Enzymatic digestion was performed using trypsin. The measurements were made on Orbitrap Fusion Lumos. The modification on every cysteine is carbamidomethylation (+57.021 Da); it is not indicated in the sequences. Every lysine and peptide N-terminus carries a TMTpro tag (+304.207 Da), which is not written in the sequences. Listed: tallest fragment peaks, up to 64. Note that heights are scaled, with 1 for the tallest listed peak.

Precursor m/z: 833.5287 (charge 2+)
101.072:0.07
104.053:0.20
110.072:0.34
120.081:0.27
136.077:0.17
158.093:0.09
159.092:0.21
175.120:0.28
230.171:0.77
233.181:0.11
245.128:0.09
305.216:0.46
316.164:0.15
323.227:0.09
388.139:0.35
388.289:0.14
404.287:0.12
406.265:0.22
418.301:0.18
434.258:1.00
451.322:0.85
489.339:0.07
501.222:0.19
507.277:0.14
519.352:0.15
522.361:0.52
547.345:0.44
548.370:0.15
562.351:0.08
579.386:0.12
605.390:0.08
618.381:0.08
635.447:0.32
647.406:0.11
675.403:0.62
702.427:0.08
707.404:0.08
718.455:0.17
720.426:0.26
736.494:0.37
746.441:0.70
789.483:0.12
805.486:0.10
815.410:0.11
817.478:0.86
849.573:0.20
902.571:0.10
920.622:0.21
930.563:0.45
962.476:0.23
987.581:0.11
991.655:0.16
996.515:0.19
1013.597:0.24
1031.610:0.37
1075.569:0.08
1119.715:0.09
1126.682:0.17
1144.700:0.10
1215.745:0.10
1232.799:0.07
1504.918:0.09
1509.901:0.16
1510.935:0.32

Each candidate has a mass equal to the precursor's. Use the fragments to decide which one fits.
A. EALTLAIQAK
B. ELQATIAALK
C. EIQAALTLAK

C: EIQAALTLAK.

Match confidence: 99%
Interpreted peaks:
451.322  y1
522.361  y2
635.447  y3
736.494  y4
849.573  y5
920.622  y6
991.655  y7
1119.715  y8
1232.799  y9
434.258  b1
547.345  b2
675.403  b3
746.441  b4
817.478  b5
930.563  b6
1031.610  b7
1144.700  b8
1215.745  b9
1013.597  b7-H2O
1126.682  b8-H2O
406.265  a1
519.352  a2
647.406  a3
789.483  a5
902.571  a6
101.072  imm Q
305.216  cleaved tag